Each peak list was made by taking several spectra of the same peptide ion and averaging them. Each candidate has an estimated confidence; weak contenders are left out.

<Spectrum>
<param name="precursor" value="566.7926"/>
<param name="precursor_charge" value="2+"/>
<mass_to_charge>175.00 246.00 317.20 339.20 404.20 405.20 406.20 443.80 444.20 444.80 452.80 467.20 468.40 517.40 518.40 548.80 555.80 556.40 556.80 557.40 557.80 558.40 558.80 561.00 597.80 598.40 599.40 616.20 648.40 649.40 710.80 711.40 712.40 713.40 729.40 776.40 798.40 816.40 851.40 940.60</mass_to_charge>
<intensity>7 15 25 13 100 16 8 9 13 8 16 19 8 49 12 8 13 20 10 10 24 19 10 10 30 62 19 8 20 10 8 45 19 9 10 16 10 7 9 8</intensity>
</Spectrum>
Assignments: 175.00 y1+; 317.20 y3+; 339.20 b3-H2O+; 404.20 y4+; 405.20 y4+ M+1; 452.80 y8++; 467.20 b4-H2O+; 468.40 b4-H2O+ M+1; 517.40 y5+; 518.40 y5+ M+1; 557.80 prec-H2O++; 616.20 b5+; 648.40 y6+; 649.40 y6+ M+1; 711.40 b6-H2O+; 712.40 b6-H2O+ M+1; 729.40 b6+; 776.40 y7+; 798.40 b7-H2O+; 816.40 b7+
Proposed peptide: EVQQMISAAR - almost certain
PTMs: none; Elemental formula: C46H81N15O16S; Theoretical neutral mass: 1131.5706 Da; Bond coverage: 7 of 9; Taxon: Danio rerio; Order not fixed by the main ion series: E1-V2

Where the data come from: Taxonomy: Danio rerio. Fragmentation | CID. MS2 resolution: low (0.5 m/z tolerance).